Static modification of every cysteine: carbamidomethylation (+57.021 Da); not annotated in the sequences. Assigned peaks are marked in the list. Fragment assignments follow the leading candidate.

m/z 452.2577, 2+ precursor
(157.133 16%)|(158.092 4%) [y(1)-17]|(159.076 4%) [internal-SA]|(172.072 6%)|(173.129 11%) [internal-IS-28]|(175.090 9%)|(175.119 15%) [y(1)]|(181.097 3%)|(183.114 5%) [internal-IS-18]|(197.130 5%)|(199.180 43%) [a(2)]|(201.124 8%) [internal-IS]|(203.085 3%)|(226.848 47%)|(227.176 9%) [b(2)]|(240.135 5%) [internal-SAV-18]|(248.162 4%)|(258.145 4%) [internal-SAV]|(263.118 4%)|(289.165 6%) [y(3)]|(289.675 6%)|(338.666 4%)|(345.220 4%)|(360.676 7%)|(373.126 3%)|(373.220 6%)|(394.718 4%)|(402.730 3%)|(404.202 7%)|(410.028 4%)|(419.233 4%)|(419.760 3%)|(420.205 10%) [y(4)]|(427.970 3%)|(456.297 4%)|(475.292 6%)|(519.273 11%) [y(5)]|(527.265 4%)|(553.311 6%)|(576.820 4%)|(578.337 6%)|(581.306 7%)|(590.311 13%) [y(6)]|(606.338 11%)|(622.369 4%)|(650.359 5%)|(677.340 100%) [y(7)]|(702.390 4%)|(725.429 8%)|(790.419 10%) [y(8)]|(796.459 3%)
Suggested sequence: LISAVMGGR
P(correct): 0.99
Runners-up: nothing close
Calculated monoisotopic mass: 902.5008 Da | Intensity explained: 54% | Backbone bonds with an ion: 7 of 8 | Protein match: D-alanyl-D-alanine carboxypeptidase DacA (dacA, P0AEB4) | Location: 264-272 | Neutral mass: 902.501 Da | Order not shown by the fragments: none

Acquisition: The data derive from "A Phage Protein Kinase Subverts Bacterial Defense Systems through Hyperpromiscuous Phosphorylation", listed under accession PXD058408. Sample: Escherichia coli. Conditions of this sample: material: cells. The digesting enzyme was trypsin. Fragmentation | HCD.